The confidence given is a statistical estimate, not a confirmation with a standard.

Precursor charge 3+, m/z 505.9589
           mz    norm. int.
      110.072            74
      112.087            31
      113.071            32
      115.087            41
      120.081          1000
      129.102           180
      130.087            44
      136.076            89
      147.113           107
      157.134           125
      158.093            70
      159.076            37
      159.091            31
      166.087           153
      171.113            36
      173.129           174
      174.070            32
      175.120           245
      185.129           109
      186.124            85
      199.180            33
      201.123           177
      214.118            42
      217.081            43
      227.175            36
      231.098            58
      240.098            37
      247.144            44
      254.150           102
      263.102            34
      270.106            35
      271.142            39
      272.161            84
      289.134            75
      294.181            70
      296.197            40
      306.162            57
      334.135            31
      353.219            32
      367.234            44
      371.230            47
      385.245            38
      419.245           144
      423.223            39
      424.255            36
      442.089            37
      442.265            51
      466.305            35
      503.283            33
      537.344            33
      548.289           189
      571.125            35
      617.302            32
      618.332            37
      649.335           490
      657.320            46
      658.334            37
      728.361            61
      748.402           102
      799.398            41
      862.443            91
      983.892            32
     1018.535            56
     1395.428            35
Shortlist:
#1 IASLLGVNVTELMR	99%
Modified residues: none
Chemical formula: C66H118N18O20S
Calculated mass: 1514.8490 Da
Share of listed intensity explained: 39%
Bonds covered: 11 of 13
Precursor neutral mass: 1514.855 Da
Stretches of unproven order: I1-A2, G6-V7
Matched peaks:
| m/z | ion |
|---|---|
| 175.120 | y1+ |
| 306.162 | y2+ |
| 419.245 | y3+ |
| 548.289 | y4+ |
| 649.335 | y5+ |
| 748.402 | y6+ |
| 862.443 | y7+ |
| 1018.535 | y9+ |
| 185.129 | b2+ |
| 272.161 | b3+ |
| 385.245 | b4+ |
| 158.093 | y1-NH3+ |
| 289.134 | y2-NH3+ |
| 254.150 | b3-H2O+ |
| 367.234 | b4-H2O+ |
| 537.344 | b6-H2O+ |
| 157.134 | a2+ |
| 271.142 | internal-GVN |
| 371.230 | internal-SLLG |
| 112.087 | immonium R-NH3 |

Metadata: Proteolysis was carried out with trypsin. The experiment used HCD for fragmentation.